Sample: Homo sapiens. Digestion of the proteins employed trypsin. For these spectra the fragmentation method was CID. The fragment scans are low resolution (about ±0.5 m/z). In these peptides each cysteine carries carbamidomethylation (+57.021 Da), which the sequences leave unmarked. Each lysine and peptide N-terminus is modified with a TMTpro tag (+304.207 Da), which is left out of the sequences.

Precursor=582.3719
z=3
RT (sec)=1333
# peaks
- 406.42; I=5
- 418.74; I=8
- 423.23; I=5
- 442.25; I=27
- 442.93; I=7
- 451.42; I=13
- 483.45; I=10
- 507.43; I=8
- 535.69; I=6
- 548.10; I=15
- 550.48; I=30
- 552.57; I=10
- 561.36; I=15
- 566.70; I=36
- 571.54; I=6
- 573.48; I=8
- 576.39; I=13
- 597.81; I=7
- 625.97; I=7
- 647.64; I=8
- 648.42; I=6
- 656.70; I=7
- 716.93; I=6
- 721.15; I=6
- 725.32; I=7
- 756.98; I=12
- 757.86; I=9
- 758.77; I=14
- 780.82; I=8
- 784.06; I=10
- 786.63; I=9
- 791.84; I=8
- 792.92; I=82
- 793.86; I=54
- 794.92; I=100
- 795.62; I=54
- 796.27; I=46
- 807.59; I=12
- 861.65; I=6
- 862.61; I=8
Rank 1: KVEEVTK
Estimated confidence: 90%
Modified residues: only the fixed ones | Chemical formula: C60[13C]21H140N12[15N]6O22 | Precursor error: +1.3 ppm | Intensity explained: 9% | Cleavages seen: 4 of 6 | Taxon: Homo sapiens | Precursor neutral mass: 1744.094 Da | Order not shown by the fragments: K1-E3
Assigned peaks: 451.42 = y1+ | 483.45 = b3++ | 548.10 = b4++ | 552.57 = y2+ | 597.81 = b5++ | 780.82 = y4+